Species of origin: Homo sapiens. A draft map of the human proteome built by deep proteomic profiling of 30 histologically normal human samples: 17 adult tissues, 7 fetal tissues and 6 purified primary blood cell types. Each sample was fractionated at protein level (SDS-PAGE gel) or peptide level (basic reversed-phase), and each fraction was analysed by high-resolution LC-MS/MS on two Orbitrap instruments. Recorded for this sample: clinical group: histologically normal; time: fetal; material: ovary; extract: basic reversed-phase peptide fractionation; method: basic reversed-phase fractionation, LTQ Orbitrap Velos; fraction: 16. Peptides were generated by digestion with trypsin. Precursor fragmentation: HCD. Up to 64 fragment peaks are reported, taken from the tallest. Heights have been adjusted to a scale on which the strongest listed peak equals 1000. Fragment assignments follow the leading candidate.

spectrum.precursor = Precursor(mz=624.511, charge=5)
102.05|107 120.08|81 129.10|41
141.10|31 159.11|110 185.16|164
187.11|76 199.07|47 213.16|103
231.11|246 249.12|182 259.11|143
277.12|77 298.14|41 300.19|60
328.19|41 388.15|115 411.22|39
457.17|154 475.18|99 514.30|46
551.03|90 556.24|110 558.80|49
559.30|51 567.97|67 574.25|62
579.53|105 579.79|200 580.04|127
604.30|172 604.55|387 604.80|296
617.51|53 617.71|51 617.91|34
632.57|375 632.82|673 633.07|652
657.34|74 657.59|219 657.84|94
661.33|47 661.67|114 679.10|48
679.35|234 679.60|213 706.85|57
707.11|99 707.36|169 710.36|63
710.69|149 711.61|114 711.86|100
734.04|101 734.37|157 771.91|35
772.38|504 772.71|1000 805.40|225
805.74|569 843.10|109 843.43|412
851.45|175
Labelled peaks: y4 514.30; y9²⁺ 558.80; y17³⁺ 661.33; y18³⁺ +F 710.36; y19³⁺ +A 734.04; y20³⁺ +D 772.38; y21³⁺ +V 805.40; y22³⁺ +L 843.10; b2 +EF 277.12; b2-H2O 259.11; b3-H2O 388.15; b4-H2O 475.18; b5-H2O 574.25; a1 102.05; a2 249.12; F immonium 120.08; y9²⁺ M+1 559.30; y18³⁺ M+1 710.69; y19³⁺ M+1 734.37; y20³⁺ M+1 772.71; y21³⁺ M+1 805.74
What it could be:
1) EFESVLVDAFSHVAREADEGC[+57.0215]KKPLER | good, 90%
PTMs: carbamidomethylation on C21 | Formula: C135H212N38O45S | Bond coverage: 9 of 26 | Residues whose order the peaks leave open: E1-F2, E3-V5, S11-D18, E19-K23, P24-R27